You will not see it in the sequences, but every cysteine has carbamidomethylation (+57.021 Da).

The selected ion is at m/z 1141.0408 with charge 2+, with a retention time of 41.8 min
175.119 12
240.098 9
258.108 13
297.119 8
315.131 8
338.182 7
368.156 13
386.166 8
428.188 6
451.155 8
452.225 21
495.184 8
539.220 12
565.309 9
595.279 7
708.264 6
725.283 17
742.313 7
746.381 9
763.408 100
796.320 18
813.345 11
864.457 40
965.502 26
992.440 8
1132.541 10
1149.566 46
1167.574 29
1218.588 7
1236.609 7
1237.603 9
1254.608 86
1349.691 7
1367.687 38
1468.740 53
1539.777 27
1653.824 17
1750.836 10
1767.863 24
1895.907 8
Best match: AGEQGANNATLSW(ox)TTPTLNYR (fairly high)
Mods: oxidation on W13
Elemental formula: C97H149N29O35
Monoisotopic mass: 2280.0771 Da
Error: -4.4 ppm
Explained intensity: 92%
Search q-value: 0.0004
Residues the ladder does not order: A1-E3, G5-A6, P16-T17
Assignments: [(175.12, "y1"), (240.10, "b3-H2O"), (258.11, "b3"), (297.12, "internal-GEQ-H2O"), (315.13, "internal-GEQ"), (338.18, "y2"), (368.16, "b4-H2O"), (386.17, "b4"), (452.23, "y3"), (565.31, "y4"), (725.28, "b8-NH3"), (742.31, "b8"), (746.38, "y6-NH3"), (763.41, "y6"), (796.32, "b9-NH3"), (813.35, "b9"), (864.46, "y7"), (965.50, "y8"), (1132.54, "p-NH3++"), (1149.57, "y9-H2O"), (1167.57, "y9"), (1236.61, "y10-H2O"), (1237.60, "y10-H2O isotope"), (1254.61, "y10"), (1349.69, "y11-H2O"), (1367.69, "y11"), (1468.74, "y12"), (1539.78, "y13"), (1653.82, "y14"), (1750.84, "y15-NH3"), (1767.86, "y15"), (1895.91, "y17")]

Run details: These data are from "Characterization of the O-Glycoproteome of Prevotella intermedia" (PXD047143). Biological source: Prevotella intermedia ATCC 25611 = DSM 20706. Sample conditions: strain: ATCC 25611. The protease used was trypsin. The instrument used was Orbitrap Fusion Lumos.